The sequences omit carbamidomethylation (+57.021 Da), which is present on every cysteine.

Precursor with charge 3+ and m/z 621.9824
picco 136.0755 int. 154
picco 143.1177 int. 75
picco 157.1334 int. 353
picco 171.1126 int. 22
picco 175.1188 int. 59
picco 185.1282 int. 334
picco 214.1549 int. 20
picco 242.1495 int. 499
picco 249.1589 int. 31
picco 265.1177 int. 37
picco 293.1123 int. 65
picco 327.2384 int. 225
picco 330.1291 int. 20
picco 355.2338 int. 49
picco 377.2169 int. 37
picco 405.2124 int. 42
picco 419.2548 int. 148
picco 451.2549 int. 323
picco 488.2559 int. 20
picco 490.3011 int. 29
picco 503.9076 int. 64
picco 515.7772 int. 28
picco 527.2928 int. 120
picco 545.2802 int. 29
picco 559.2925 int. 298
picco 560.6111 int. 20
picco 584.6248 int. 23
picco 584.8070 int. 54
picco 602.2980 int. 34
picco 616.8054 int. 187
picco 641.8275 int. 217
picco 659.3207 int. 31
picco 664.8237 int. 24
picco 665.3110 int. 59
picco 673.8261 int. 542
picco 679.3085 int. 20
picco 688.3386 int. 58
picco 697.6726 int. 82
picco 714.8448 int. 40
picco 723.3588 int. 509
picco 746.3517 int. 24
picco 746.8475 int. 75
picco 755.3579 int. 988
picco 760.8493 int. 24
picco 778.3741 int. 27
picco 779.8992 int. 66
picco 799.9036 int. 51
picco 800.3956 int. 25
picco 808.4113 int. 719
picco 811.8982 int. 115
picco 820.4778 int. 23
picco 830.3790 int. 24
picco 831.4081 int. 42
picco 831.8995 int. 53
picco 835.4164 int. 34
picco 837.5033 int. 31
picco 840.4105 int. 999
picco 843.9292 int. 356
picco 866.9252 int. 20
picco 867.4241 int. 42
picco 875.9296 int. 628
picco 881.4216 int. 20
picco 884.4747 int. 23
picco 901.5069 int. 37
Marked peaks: y1 +R (175.1188) | y7 (901.5069) | y7 2+ (451.2549) | y8 2+ +E (515.7772) | y9 2+ +S (559.2925) | y10 2+ +D (616.8054) | y11 2+ +N (673.8261) | y12 2+ +Y (755.3579) | y13 2+ +L (811.8982) | y14 2+ +G (840.4105) | y14 3+ (560.6111) | y15 2+ +A (875.9296) | b2 +IA (185.1282) | b3 +G (242.1495) | b4 +L (355.2338) | y7-CH4SO (837.5033) | y7-NH3 (884.4747) | y7-CH4SO 2+ (419.2548) | y9-CH4SO 2+ (527.2928) | y10-CH4SO 2+ (584.8070) | y11-CH4SO 2+ (641.8275) | y11-H2O 2+ (664.8237) | y11-NH3 2+ (665.3110) | y12-CH4SO 2+ (723.3588) | y12-H2O 2+ (746.3517) | y12-NH3 2+ (746.8475) | y13-CH4SO 2+ (779.8992) | y14-CH4SO 2+ (808.4113) | y14-H2O 2+ (831.4081) | y14-NH3 2+ (831.8995) | y15-CH4SO 2+ (843.9292) | y15-H2O 2+ (866.9252) | y15-NH3 2+ (867.4241) | a2 (157.1334) | a3 (214.1549) | a4 (327.2384) | int. GL-CO (143.1177) | int. GL (171.1126) | int. AGLY (405.2124) | immonium Y (136.0755)
Match: IAGLYNDSEPPRKTM[Oxidation]R
Confidence: almost certain, 99%
Formula: C79H130N24O26S | Calculated monoisotopic mass: 1862.9309 Da | Error: -3.0 ppm | Protein: SAGA-associated factor 29 (SGF29, Q96ES7) | Residues: 100-115 | Precursor neutral mass: 1862.925 Da

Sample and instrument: Species sampled: Homo sapiens. The digesting enzyme was trypsin. The experiment used HCD for fragmentation.